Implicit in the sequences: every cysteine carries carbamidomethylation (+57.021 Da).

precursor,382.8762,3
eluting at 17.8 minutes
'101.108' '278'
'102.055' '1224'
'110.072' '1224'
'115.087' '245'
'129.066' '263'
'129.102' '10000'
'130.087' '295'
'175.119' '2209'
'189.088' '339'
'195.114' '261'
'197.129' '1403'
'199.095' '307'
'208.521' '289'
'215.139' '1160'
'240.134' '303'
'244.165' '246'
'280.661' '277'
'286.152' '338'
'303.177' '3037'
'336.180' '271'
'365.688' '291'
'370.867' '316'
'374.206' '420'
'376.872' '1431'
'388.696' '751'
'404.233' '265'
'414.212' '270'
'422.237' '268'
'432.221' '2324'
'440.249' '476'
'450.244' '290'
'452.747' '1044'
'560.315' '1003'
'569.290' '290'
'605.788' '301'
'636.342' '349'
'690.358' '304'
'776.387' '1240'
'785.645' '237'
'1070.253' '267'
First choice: ELKSEKEQR
Reliability: very strong
Calculated mass: 1145.6041 Da | Precursor error: +2.4 ppm | Share of listed intensity explained: 49% | Bond coverage: 6 of 8 | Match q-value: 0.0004 | Measured neutral mass: 1145.607 Da
Assignments:
101.108  Imm-K
102.055  a1
175.119  y1
215.139  a2
280.661  y4²⁺
286.152  y2-NH3
303.177  y2
336.180  y5-H2O²⁺
376.872  precursor-H2O³⁺
388.696  y6²⁺
414.212  y3-H2O
432.221  y3
440.249  b4-H2O
452.747  y7²⁺
560.315  y4
569.290  b5-H2O
776.387  y6

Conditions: Species sampled: Homo sapiens. Conditions of this sample: run type: fraction series; material: kidney cortex biopsy, pooled; fraction: gel slice 09. Digestion protease: trypsin. Tandem mass spectra were obtained on Q Exactive HF.